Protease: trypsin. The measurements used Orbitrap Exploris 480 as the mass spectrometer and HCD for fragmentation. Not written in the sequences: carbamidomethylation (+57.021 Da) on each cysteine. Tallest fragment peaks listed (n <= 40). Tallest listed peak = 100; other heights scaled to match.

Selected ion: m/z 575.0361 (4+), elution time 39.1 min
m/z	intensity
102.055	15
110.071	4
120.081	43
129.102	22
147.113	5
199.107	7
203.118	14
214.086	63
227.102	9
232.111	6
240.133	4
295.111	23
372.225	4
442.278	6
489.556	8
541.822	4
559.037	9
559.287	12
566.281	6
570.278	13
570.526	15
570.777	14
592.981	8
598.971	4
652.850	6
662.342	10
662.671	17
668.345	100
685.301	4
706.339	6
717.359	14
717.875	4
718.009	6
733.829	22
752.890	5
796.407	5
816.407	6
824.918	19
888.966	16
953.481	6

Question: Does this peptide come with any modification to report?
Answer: Yes, record oxidation on M2.

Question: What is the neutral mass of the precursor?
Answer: It is 2296.115 Da, since (m/z − 1.00728) × 4 gives that value.

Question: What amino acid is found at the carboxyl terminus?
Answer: K, lysine.

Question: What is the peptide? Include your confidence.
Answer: FM[Oxidation]PEKGSAEYEELRKNPQK
Conf.: 0.99

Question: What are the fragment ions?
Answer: 102.055 (imm E), 120.081 (imm F), 129.102 (y(1)-H2O), 147.113 (y(1)), 199.107 (internal PE-CO), 227.102 (internal PE), 295.111 (b(2)), 372.225 (y(3)), 442.278 (y(7)^2), 559.037 (p-CH4SO^4), 559.287 (p-CH4SO^4 iso1), 570.777 (p-NH3^4), 592.981 (y(15)^3), 652.850 (y(10)^2), 668.345 (y(17)^3), 752.890 (y(12)^2), 796.407 (y(13)^2), 816.407 (y(14)-NH3^2), 824.918 (y(14)^2), 888.966 (y(15)^2), 953.481 (y(16)^2)

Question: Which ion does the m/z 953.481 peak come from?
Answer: The annotation at m/z 953.481 is y(16)^2, which stands for the last 16 residues (EKGSAEYEELRKNPQK), charge 2+.

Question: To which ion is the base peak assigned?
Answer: m/z 668.345 = y(17)^3; the last 17 residues (PEKGSAEYEELRKNPQK), charge 3+.

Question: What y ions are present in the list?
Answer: y1, y3, y7, y10, y12, y13, y14, y15, y16 and y17.